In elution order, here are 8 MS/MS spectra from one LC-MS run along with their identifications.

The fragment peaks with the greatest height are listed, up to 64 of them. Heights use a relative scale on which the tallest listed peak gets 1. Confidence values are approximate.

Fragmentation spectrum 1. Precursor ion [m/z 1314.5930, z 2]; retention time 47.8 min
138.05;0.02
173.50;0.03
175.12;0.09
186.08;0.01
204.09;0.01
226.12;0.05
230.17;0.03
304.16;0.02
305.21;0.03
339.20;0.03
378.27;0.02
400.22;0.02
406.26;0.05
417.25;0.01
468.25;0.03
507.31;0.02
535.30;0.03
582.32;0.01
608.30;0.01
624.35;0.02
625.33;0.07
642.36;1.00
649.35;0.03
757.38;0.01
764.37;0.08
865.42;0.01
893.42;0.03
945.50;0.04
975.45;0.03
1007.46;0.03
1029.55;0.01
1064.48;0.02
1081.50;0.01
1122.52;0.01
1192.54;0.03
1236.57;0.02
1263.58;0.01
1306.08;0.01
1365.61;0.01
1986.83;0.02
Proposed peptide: (+304.21)-TENDENGQAENFSMDPQLER (prob. 0.99)
Monoisotopic mass: 2627.1730 Da
Share of listed intensity explained: 91%
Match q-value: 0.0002
Assigned peaks: y5 (642.36) | y1 (175.12) | b4 (764.37) | y5-NH3 (625.33) | b1 (406.26) | PQ internal (226.12) | b2 (535.30) | b6 (1007.46) | whole tag (305.21) | b5 (893.42) | PQL internal (339.20) | b8 (1192.54) | y8 (975.45) | PQLE internal (468.25) | b3 (649.35) | y5-H2O (624.35) | y10 (1236.57) | b7 (1064.48) | y3-NH3 (400.22) | y2 (304.16) | a1 (378.27) | a2 (507.31) | b15 (1986.83) | b9 (1263.58) | y3 (417.25) | a5 (865.42) | y11 (1365.61) | y9 (1122.52) | p-NH3 2+ (1306.08) | y6 (757.38)

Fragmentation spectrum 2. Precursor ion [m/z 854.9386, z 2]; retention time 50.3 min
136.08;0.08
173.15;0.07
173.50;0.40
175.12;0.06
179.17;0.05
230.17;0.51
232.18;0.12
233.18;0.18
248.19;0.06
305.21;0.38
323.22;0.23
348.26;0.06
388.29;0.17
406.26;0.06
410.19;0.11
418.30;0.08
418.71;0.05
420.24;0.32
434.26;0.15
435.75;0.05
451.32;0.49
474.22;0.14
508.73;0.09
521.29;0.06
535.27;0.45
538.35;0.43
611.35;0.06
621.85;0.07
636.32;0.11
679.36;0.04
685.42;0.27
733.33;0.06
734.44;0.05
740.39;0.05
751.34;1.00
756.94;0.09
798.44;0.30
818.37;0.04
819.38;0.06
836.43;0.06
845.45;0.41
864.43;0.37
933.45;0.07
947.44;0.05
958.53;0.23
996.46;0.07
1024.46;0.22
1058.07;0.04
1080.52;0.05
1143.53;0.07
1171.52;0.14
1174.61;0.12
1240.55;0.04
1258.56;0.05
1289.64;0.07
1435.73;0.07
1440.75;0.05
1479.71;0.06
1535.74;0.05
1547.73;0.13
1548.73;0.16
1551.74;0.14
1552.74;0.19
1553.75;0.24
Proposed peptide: (+304.21)-DDTDIC(+57.02)FSK(+304.21) (prob. 0.99)
Monoisotopic mass: 1707.8635 Da
Share of listed intensity explained: 52%
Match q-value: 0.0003
Assigned peaks: b4 (751.34) | y1 (451.32) | b2 (535.27) | y2 (538.35) | y4 (845.45) | whole tag (305.21) | b5 (864.43) | b1 (420.24) | y3 (685.42) | y5 (958.53) | b6 (1024.46) | b7 (1171.52) | y7 (1174.61) | b3 (636.32) | a6 (996.46) | y8 (1289.64) | a7 (1143.53) | a5 (836.43) | b4-H2O (733.33) | b8 (1258.56) | b8-H2O (1240.55)

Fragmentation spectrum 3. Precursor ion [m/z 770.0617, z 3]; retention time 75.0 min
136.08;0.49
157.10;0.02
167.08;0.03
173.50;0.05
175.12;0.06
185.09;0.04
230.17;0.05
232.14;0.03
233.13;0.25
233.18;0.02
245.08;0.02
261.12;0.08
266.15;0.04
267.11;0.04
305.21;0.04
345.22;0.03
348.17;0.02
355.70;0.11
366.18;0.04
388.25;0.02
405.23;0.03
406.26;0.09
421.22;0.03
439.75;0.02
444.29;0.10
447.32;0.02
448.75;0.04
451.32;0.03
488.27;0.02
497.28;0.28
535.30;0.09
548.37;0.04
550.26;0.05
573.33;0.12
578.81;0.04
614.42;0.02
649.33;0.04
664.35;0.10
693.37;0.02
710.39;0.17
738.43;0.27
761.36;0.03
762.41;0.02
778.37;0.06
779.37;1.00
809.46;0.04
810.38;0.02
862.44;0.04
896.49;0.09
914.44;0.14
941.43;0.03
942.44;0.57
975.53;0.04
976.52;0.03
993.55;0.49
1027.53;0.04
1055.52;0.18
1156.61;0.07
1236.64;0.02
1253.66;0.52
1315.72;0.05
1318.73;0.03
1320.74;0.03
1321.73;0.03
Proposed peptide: (+304.21)-TEEDYIPYPSVHEVLGR (prob. 0.99)
Monoisotopic mass: 2307.1708 Da
Share of listed intensity explained: 87%
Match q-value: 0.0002
Assigned peaks: b4 (779.37) | b5 (942.44) | y11 (1253.66) | y9 (993.55) | Y immonium (136.08) | y9 2+ (497.28) | PY-CO internal (233.13) | b6 (1055.52) | y6 (710.39) | a5 (914.44) | y5 (573.33) | y6 2+ (355.70) | y4 (444.29) | b3 (664.35) | b1 (406.26) | y8 (896.49) | b2 (535.30) | PY internal (261.12) | y10 (1156.61) | y1 (175.12) | PSVHE internal (550.26) | y8 2+ (448.75) | y10 2+ (578.81) | y7 (809.46) | whole tag (305.21) | HE internal (267.11) | a6 (1027.53) | PSVHEV internal (649.33) | PS internal (185.09) | y9-H2O (975.53) | VHE internal (366.18) | y3 (345.22) | b4-H2O (761.36) | y2 (232.14) | y7 2+ (405.23) | PSVH internal (421.22) | y9-NH3 (976.52) | PS-H2O internal (167.08) | y11-NH3 (1236.64) | y6-NH3 (693.37) | y8-H2O 2+ (439.75) | y9-H2O 2+ (488.27) | ED internal (245.08) | VHE-H2O internal (348.17) | PS-CO internal (157.10)

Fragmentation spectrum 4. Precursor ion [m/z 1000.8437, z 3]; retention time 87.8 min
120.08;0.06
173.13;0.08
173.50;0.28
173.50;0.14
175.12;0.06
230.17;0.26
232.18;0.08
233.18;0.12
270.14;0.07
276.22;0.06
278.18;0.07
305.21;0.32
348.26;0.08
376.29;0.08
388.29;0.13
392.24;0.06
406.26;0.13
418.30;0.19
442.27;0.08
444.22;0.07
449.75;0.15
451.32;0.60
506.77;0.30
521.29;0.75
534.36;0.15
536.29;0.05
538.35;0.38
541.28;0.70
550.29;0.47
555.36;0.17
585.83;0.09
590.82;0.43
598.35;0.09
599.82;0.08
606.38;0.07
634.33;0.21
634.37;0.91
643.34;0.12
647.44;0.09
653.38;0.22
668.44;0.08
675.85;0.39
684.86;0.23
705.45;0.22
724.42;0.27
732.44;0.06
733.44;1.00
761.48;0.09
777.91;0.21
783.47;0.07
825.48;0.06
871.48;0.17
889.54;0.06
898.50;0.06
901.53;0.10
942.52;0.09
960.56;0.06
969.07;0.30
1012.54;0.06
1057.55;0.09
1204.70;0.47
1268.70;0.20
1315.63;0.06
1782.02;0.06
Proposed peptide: (+304.21)-LHLDDNSVSTVSIEEDAFADSK(+304.21) (prob. 0.99)
Monoisotopic mass: 2999.5221 Da
Share of listed intensity explained: 46%
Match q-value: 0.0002
Assigned peaks: b7-H2O 2+ (541.28) | y1 (451.32) | b7 2+ (550.29) | b8-H2O 2+ (590.82) | y2 (538.35) | whole tag (305.21) | b6 2+ (506.77) | y4 (724.42) | b10-H2O 2+ (684.86) | y3 (653.38) | b12-H2O 2+ (777.91) | b9-H2O 2+ (634.33) | b1 (418.30) | b2 (555.36) | y5 (871.48) | b5 2+ (449.75) | b9 2+ (643.34) | y7 (1057.55) | y6 (942.52) | b8 2+ (599.82) | b3 (668.44) | b4 (783.47) | b2 2+ (278.18) | b4 2+ (392.24) | F immonium (120.08) | y9 (1315.63) | b6 (1012.54) | b5 (898.50)

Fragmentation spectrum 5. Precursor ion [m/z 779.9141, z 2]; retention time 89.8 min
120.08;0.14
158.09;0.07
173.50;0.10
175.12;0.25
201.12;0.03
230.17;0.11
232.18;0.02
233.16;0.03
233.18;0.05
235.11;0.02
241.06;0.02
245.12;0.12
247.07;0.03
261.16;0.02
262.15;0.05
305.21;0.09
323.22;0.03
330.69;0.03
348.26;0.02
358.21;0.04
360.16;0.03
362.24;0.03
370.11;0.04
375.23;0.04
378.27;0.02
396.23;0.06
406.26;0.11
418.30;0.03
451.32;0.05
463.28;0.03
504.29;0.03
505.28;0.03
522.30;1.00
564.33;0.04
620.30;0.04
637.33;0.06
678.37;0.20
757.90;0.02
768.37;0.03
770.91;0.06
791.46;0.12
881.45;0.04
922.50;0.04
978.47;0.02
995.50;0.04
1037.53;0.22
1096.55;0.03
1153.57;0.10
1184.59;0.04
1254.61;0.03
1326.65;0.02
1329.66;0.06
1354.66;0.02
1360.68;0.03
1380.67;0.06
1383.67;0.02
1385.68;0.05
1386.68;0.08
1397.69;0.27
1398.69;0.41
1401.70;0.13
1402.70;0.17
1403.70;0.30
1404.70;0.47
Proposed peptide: (+304.21)-TGTNLMDFLSR (prob. 0.99)
Monoisotopic mass: 1557.8146 Da
Share of listed intensity explained: 54%
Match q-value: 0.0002
Assigned peaks: y4 (522.30) | y1 (175.12) | b7 (1037.53) | b4 (678.37) | F immonium (120.08) | y2-NH3 (245.12) | b5 (791.46) | b1 (406.26) | y10 (1153.57) | whole tag (305.21) | y1-NH3 (158.09) | y5 (637.33) | p-H2O 2+ (770.91) | y2 (262.15) | y3 (375.23) | y3-NH3 (358.21) | b8 (1184.59) | y5-NH3 (620.30) | b6 (922.50) | b3 (564.33) | y8 (995.50) | y7 (881.45) | y6 (768.37) | FL-CO internal (233.16) | b2 (463.28) | y9 (1096.55) | y4-H2O (504.29) | y4-NH3 (505.28) | LMD internal (360.16) | MD internal (247.07) | LS internal (201.12) | a1 (378.27) | y8-NH3 (978.47) | FL internal (261.16)

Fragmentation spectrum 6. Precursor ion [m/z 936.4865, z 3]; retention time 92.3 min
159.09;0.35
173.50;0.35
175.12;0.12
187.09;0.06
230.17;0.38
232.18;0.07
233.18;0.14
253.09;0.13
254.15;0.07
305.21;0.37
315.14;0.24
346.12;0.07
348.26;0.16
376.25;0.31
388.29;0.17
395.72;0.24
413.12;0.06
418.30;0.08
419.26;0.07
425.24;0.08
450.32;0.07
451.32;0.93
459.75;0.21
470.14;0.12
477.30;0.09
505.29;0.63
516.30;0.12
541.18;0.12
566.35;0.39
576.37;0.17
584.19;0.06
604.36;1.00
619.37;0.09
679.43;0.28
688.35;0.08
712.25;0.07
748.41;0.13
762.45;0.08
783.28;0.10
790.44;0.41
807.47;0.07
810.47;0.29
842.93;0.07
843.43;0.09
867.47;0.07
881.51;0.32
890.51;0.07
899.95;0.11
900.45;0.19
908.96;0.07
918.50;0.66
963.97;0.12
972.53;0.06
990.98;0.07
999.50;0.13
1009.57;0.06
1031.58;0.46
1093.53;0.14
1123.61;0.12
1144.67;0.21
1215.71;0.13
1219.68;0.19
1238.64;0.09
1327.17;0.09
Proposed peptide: (+304.21)-AEVWQLLAGC(+57.02)HDNQAMLDK(+304.21) (prob. 0.99)
Monoisotopic mass: 2806.4392 Da
Share of listed intensity explained: 72%
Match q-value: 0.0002
Assigned peaks: b3 (604.36) | y1 (451.32) | b5 (918.50) | b2 (505.29) | b6 (1031.58) | b4 (790.44) | y2 (566.35) | whole tag (305.21) | W immonium (159.09) | y5 (881.51) | b1 (376.25) | y4 (810.47) | y3 (679.43) | WQ internal (315.14) | b7 (1144.67) | b13 2+ isotope (900.45) | a3 (576.37) | a1 (348.26) | HD internal (253.09) | b8 (1215.71) | b15 2+ (999.50) | b14 2+ (963.97) | y7 (1123.61) | GC(+57.02)HD internal (470.14) | b13 2+ (899.95) | a2 (477.30) | b12 2+ isotope (843.43) | y8 (1238.64) | a4 (762.45) | y9 2+ (688.35) | b12 2+ (842.93) | a5 (890.51) | b15-NH3 2+ (990.98) | y6 (1009.57) | C(+57.02)HD internal (413.12)

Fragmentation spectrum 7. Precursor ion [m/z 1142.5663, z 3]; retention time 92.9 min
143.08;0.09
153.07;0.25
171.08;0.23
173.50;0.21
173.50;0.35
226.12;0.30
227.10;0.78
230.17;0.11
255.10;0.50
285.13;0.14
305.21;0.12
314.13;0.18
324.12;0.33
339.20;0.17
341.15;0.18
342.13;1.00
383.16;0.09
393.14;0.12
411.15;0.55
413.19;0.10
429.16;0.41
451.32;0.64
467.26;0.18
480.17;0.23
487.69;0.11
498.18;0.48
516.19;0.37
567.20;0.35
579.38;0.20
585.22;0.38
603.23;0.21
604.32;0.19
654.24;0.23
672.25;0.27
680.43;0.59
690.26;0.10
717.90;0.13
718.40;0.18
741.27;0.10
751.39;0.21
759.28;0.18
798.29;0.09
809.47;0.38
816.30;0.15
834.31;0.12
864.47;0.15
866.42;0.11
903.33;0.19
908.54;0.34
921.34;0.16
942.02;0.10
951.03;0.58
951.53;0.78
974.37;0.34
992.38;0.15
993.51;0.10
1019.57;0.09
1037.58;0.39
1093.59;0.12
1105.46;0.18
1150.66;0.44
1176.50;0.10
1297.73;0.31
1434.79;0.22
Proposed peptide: (+42.01)-M(+15.99)ESSSSSSGSALAAVDPQLQHFIEVETQK(+304.21) (prob. 0.90)
Monoisotopic mass: 3424.6629 Da
Share of listed intensity explained: 58%
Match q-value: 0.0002
Assigned peaks: b3-CH4SO (342.13) | y13 2+ isotope (951.53) | y1 (451.32) | y3 (680.43) | y13 2+ (951.03) | b2-CH4SO (255.10) | y7 (1150.66) | b4-CH4SO (429.16) | y6 (1037.58) | y4 (809.47) | b5-CH4SO (516.19) | y5 (908.54) | y8 (1297.73) | y9 (1434.79) | b6-CH4SO (603.23) | PQLQHF internal (751.39) | y2 (579.38) | PQLQH internal (604.32) | y9 2+ isotope (718.40) | b12-CH4SO (1105.46) | PQLQ internal (467.26) | DPQ internal (341.15) | PQL internal (339.20) | b10-CH4SO (921.34) | b11-CH4SO (992.38) | y9 2+ (717.90) | b9-CH4SO (834.31) | y16 2+ (1093.59) | whole tag (305.21) | b7-CH4SO (690.26) | b13-CH4SO (1176.50) | y13-H2O 2+ (942.02) | QHF internal (413.19) | y6-H2O (1019.57)

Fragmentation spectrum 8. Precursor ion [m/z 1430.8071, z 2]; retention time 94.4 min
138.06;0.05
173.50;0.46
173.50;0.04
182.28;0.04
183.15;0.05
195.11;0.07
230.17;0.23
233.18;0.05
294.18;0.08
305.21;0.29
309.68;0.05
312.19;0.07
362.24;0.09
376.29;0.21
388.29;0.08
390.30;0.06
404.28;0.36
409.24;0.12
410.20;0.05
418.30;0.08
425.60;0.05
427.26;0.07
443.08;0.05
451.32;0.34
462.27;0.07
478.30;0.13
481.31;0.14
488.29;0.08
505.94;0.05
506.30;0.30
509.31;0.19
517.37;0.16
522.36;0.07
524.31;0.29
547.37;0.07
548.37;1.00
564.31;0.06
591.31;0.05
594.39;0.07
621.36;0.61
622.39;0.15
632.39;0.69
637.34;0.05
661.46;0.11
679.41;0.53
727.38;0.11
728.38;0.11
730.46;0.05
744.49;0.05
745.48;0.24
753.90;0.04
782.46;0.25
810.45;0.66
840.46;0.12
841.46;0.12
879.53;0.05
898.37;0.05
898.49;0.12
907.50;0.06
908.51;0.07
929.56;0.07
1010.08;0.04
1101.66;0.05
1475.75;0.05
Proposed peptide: (+304.21)-VLDLPSLSSQDPAGPSLAM(+15.99)LPK(+304.21) (prob. 0.90)
Monoisotopic mass: 2859.5913 Da
Share of listed intensity explained: 35%
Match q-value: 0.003
Assigned peaks: y2 (548.37) | b3 (632.39) | b1 (404.28) | y1 (451.32) | whole tag (305.21) | b4 (745.48) | a1 (376.29) | b2 (517.37) | y3 (661.46) | b6 (929.56) | y4-CH4SO (744.49) | PAGPS internal (410.20) | y5 (879.53)

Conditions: Sample: Rattus norvegicus. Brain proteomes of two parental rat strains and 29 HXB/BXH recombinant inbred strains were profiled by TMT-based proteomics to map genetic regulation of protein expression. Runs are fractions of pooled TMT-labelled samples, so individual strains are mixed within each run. The sample: material: whole brain. Digestion of the proteins employed trypsin. The instrument in this experiment was Orbitrap Fusion; ions were fragmented by HCD.